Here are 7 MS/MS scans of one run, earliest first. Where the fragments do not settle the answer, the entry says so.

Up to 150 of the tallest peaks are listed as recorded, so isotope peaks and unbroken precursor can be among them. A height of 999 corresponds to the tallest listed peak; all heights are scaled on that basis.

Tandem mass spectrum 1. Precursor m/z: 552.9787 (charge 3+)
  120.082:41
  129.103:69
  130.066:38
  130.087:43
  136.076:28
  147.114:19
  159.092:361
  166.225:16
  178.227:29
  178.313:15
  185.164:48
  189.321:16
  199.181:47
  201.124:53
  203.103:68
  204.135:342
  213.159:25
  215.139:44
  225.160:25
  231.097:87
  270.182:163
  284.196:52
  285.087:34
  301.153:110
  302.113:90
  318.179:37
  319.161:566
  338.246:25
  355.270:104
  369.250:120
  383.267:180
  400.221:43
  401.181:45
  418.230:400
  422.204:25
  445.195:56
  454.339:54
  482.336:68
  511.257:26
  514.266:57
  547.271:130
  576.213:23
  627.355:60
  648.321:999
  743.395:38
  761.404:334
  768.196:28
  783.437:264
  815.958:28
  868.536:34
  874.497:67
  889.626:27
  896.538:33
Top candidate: VGILVWDLITEVN[Deamidated]GK (confident)
Theoretical neutral mass: 1655.9134 Da | Matched intensity: 87% | Residues the ladder does not order: V1-I3, W6-D7
What each peak is: y1+ +K 147.114, y2+ +G 204.135, y3+ +N[Deamidated] 319.161, y4+ +V 418.230, y5+ +E 547.271, y6+ +T 648.321, y7+ +I 761.404, y8+ +L 874.497, b3+ +VGI 270.182, b4+ +L 383.267, b5+ +V 482.336, b7+ +WD 783.437, b8+ +L 896.538, y1-NH3+ 130.087, y3-H2O+ 301.153, y4-H2O+ 400.221, y7-H2O+ 743.395, a2+ 129.103, a4+ 355.270, a5+ 454.339, a8+ 868.536, internal LV-CO 185.164, internal TE-CO 203.103, internal LV 213.159, internal IT 215.139, internal TE 231.097, internal GIL 284.196, internal WD 302.113, internal VWD 401.181, internal TEVN[Deamidated] 445.195, internal LVWD 514.266, imm W 159.092

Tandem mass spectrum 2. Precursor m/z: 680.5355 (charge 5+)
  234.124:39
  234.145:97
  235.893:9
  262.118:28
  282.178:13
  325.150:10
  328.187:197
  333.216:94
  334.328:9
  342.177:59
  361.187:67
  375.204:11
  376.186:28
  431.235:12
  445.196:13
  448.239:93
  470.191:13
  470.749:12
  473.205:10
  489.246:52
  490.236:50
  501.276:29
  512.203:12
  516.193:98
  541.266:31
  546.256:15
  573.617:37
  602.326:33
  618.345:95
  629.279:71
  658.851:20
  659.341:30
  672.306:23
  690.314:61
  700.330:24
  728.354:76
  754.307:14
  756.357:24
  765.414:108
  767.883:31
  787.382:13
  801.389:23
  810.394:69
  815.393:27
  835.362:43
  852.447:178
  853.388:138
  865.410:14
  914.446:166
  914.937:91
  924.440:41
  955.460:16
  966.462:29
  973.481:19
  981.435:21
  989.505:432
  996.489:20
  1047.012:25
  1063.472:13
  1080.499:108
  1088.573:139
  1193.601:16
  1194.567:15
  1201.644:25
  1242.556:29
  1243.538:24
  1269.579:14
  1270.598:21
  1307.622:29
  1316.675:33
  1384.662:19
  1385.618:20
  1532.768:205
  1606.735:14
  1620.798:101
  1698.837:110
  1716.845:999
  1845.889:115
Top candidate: no confident match

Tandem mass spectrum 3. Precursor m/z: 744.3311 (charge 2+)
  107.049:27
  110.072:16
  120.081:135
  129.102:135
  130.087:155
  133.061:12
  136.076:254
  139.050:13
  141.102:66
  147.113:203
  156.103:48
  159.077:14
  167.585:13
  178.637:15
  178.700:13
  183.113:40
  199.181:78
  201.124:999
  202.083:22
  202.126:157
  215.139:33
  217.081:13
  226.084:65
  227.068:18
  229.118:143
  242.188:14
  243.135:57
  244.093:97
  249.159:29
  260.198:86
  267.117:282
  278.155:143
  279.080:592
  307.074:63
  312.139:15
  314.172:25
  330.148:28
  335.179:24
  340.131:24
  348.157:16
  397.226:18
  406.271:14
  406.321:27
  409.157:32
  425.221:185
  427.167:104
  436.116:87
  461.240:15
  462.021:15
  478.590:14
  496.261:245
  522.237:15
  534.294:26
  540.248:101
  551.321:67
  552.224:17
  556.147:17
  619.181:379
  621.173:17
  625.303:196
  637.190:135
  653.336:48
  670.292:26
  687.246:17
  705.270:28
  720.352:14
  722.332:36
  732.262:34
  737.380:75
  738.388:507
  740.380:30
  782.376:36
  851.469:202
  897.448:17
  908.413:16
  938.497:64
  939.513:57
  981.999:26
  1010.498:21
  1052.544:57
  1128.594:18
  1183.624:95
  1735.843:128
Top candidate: C[Pyro-carbamidomethyl]YENSLLEAFMK (leaning)
What each peak is: y1+ +K 147.113, y2+ +M 278.155, y3+ +F 425.221, y4+ +A 496.261, y5+ +E 625.303, y6+ +L 738.388, y7+ +L 851.469, y8+ +S 938.497, y9+ +N 1052.544, b2+ +C[Pyro-carbamidomethyl]Y 307.074, b3+ +E 436.116, b5+ +NS 637.190, y1-H2O+ 129.102, y1-NH3+ 130.087, y8-NH3++ 461.240, b5-H2O+ 619.181, b6-H2O+ 732.262, a2+ 279.080, internal SL-H2O 183.113, internal SL 201.124, internal NS 202.083, internal LE-CO 215.139, internal EN-H2O 226.084, internal LE 243.135, internal EN 244.093, internal LEA 314.172, internal EAF 348.157, imm F 120.081, imm Y 136.076, internal SL 13C 202.126

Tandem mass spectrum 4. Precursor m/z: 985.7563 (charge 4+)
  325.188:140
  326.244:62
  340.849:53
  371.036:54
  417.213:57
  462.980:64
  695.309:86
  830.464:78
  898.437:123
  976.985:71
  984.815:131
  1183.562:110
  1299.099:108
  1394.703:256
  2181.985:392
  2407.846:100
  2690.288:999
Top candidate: LVIVSFTDYVLPNLALNDGSLDAN[Deamidated]YFQHRPYLDR (doubtful); LVIVSFTDYVLPNLALN[Deamidated]DGSLDANYFQHRPYLDR (doubtful)
The peaks do not settle the modification site.
What each peak is, taking the likeliest candidate: y10+ 1394.703, y16++ 976.985, y18+ +ND 2181.985, y20++ +AL 1183.562, y23+ +PNL 2690.288, b3+ +LVI 326.244, internal LPN 325.188

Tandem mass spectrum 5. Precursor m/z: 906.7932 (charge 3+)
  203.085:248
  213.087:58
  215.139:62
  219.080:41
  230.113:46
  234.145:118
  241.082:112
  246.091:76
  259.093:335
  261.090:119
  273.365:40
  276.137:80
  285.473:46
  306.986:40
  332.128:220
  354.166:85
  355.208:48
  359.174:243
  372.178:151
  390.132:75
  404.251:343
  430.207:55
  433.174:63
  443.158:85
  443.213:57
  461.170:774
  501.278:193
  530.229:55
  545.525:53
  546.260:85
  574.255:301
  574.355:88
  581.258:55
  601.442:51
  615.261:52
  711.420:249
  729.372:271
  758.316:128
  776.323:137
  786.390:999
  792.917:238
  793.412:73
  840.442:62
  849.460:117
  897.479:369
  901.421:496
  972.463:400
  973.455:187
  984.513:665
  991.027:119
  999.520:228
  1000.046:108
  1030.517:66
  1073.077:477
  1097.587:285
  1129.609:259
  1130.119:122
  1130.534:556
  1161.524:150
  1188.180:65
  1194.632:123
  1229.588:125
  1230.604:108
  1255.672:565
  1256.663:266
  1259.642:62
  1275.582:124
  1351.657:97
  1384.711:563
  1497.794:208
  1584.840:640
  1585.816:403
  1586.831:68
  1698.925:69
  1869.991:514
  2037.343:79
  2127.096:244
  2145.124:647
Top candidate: AMEEIFQAAIN[Deamidated]LEGTLSGEHGIGLSK with an M+2 precursor (tentative); AMEEIFQAAINLEGTLSGEHGIGLSK with an M+3 precursor (doubtful); AMEEIFQ[Deamidated]AAINLEGTLSGEHGIGLSK with an M+2 precursor (doubtful)
Deamidation and a 13C precursor both add about 1 Da.
What each peak is, taking the likeliest candidate: y2+ +SK 234.145, y4+ +GL 404.251, y6+ +GI 574.355, y7+ +H 711.420, y9+ +GE 897.479, y10+ +S 984.513, y11+ +L 1097.587, y13+ +GT 1255.672, y14+ +E 1384.711, y15+ +L 1497.794, b2+ +AM 203.085, b3+ +E 332.128, b4+ +E 461.170, b5+ +I 574.255, b4-H2O+ 443.158, a4+ 433.174, a5+ 546.260, internal EEI-H2O 354.166, internal EEI 372.178, internal MEE 390.132

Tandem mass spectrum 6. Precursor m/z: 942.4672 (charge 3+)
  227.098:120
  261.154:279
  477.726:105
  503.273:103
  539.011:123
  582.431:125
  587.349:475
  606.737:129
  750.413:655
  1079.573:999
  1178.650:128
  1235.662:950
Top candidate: VGTMGNLSDMFTYGVGIDTLYNVINK with an M+3 precursor (tentative)
What each peak is: y2+ +NK 261.154, y5+ +NVI 587.349, y6+ +Y 750.413, y9+ +DTL 1079.573

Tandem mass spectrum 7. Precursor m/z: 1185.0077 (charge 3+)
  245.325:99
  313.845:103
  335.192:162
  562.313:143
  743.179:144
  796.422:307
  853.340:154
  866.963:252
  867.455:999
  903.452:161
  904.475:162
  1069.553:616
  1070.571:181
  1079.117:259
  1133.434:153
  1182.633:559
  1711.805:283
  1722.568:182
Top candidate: KVESM[Oxidation]NVVPFIDIMLVLLVIVLTTASFVQTSK with an M+2 precursor (fairly confident)
Theoretical neutral mass: 3549.9806 Da | Matched intensity: 70% | Residues the ladder does not order: K1-V8, P9-L15, V16-V19, I20-V21, S26-F27, V28-Q29, T30-K32
What each peak is: y3+ +TSK 335.192, y5+ +VQ 562.313, y7+ +SF 796.422, y8+ +A 867.455, y10+ +TT 1069.553, y11+ +L 1182.633, b8+ 903.452, b15++ 866.963, b19++ 1079.117

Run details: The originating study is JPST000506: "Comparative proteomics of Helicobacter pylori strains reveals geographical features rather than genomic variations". Conditions of this sample: organism: Helicobacter pylori. The peptides come from proteins digested with trypsin.